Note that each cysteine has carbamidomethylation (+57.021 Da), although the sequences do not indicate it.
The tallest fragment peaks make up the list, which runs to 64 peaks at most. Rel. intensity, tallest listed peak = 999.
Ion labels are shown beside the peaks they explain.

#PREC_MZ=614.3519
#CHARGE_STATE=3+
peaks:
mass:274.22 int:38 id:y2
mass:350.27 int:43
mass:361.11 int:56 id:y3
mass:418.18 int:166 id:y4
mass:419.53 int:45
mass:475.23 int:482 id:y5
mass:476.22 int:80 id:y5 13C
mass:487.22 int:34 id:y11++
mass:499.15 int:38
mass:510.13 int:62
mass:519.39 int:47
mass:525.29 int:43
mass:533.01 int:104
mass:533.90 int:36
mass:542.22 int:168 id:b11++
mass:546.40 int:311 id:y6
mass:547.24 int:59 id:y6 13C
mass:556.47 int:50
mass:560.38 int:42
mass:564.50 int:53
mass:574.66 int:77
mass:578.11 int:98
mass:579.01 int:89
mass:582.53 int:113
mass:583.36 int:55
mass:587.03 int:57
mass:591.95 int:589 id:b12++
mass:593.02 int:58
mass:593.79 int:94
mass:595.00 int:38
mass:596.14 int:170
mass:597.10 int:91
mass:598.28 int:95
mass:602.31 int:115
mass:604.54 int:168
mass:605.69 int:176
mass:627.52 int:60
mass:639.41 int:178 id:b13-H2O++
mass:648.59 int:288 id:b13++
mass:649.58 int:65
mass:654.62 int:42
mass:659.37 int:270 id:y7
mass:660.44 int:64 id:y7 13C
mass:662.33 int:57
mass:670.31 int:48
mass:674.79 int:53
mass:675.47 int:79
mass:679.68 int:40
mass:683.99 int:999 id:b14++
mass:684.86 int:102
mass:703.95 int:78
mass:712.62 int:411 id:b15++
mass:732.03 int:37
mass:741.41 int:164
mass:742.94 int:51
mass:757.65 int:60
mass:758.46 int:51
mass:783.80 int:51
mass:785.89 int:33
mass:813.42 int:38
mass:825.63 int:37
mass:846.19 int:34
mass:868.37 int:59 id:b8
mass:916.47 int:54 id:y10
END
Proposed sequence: VM[Oxidation]LRPAALGTGVIAGGSVR
Certainty: 0.99
Competing matches: none
PTMs: oxidation on M2
Monoisotopic mass: 1840.0353 Da
Precursor mass error: -0.8 ppm
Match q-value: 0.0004
From protein: Small ribosomal subunit protein uS5c (KP509_31G051100, A0A8T2QZX0)
Protein positions: 205-223
Species: Ceratopteris richardii
Neutral mass: 1840.034 Da

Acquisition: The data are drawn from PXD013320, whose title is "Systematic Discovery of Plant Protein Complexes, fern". The sample originates from Ceratopteris richardii. Recorded for this sample: run type: fraction series; material: frond extract; extract: native extract, size exclusion chromatography. Proteolysis was carried out with trypsin. Instrument of acquisition: Orbitrap Fusion. The fragment scans are low resolution (about ±0.5 m/z).